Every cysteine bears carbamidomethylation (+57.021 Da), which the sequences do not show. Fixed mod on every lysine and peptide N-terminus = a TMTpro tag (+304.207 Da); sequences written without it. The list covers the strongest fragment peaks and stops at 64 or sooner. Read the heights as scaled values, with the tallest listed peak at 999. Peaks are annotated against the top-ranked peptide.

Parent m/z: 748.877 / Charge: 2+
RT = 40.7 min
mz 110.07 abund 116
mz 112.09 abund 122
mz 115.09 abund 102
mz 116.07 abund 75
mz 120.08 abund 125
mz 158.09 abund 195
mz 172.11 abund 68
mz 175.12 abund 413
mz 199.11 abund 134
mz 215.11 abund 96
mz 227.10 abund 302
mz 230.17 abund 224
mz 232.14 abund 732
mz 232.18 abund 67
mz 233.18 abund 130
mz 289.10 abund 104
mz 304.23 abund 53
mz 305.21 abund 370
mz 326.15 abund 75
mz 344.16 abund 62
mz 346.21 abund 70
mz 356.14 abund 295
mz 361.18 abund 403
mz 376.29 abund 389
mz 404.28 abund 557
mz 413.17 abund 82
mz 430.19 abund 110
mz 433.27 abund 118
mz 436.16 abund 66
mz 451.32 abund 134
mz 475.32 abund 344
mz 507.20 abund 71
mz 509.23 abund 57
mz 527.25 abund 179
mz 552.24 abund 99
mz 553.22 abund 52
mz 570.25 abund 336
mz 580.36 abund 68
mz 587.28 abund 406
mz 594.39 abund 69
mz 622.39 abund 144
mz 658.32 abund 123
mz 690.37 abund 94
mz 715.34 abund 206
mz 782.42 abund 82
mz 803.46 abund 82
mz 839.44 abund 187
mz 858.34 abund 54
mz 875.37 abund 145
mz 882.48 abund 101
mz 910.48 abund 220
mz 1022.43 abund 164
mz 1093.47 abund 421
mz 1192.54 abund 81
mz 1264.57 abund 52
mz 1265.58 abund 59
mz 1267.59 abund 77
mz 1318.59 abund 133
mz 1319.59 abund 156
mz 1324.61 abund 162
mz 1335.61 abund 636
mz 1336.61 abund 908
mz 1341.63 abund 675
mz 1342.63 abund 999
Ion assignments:
175.12  y1 +R
232.14  y2 +G
361.18  y3 +E
587.28  y5 +PE
658.32  y6 +A
715.34  y7 +G
875.37  y8 +C
1022.43  y9 +F
1093.47  y10 +A
404.28  b1 +V
475.32  b2 +A
622.39  b3 +F
782.42  b4 +C
839.44  b5 +G
910.48  b6 +A
158.09  y1-17
215.11  y2-17
344.16  y3-17
570.25  y5-17
858.34  y8-17
376.29  a1
594.39  a3
882.48  a6
199.11  internal-PE-28
227.10  internal-PE
289.10  internal-CGA
356.14  internal-PEE
413.17  internal-PEEG
436.16  internal-AFCG
112.09  immonium R-17
120.08  immonium F
305.21  intact tag
Call: VAFCGAPEEGR
Estimated confidence: 0.99
Lower-ranked matches: -
Modified residues: only the fixed ones | Elemental formula: C58[13C]7H102N16[15N]2O20S | Theoretical neutral mass: 1495.7414 Da | Intensity explained: 55% | Backbone bonds with an ion: 9 of 10 | Protein match: Aldehyde dehydrogenase family 16 member A1 (ALDH16A1, Q8IZ83) | Organism: Homo sapiens

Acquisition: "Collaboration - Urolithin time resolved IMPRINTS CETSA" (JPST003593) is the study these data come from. The sample derives from Homo sapiens. Experimental condition: strain: HEK293; material: cells; fraction: 8. Protease used: trypsin. MS instrument: Q Exactive | fragmentation: HCD.